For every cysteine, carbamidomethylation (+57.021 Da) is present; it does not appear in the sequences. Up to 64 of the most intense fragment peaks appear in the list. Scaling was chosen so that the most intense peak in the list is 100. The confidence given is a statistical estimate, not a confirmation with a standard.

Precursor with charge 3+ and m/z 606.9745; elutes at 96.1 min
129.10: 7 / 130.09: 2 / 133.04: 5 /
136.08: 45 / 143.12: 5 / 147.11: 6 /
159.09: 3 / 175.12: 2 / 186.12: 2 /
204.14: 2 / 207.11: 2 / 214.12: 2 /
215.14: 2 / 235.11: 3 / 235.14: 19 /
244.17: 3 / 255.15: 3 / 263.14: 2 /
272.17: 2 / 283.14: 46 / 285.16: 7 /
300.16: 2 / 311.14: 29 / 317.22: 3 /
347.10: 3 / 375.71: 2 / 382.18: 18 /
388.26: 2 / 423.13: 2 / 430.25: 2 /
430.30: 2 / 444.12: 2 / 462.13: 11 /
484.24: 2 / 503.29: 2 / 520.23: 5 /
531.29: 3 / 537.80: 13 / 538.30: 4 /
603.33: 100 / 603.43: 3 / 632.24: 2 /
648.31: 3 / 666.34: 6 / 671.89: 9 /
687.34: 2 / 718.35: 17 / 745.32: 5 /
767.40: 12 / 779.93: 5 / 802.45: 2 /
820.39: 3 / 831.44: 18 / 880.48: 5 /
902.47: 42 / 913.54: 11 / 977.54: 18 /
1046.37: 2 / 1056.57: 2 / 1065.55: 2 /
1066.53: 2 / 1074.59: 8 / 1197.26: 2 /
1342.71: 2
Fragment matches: y1 (147.11); y3 (388.26); y4 (503.29); y5 (666.34); y6 (767.40); y7 (880.48); y8 (977.54); y9 (1074.59); y9^2+ (537.80); b6 (632.24); b7 (745.32); y1-18 (129.10); y1-17 (130.09); y9-18 (1056.57); a2 (143.12); int(CGE) (347.10); int(CGED) (462.13); C(cam) immonium (133.04); Y immonium (136.08)
Matches:
#1 AVCGEDLPPLTYDQLK (confident, 99%)
Elemental formula: C80H127N19O27S
Precursor error: +8.1 ppm
Bonds covered: 9 of 15
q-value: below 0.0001
Protein: Lanosterol 14-alpha demethylase (Cyp51a1, Q8K0C4)
Position in protein: 343-358
Organism: Mus musculus
Precursor neutral mass: 1817.902 Da
Order not shown by the fragments: A1-D6, Q14-L15

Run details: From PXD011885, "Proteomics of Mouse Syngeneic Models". The sample analysed here came from Mus musculus. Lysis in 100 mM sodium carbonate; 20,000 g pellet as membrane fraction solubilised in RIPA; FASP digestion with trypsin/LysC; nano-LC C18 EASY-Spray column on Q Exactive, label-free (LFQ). Conditions of this sample: strain: EL4; tumor type: T cell lymphoma; extract: membrane-enriched fraction. The proteins had been digested by trypsin. The instrument was Q Exactive, and the fragmentation method was HCD.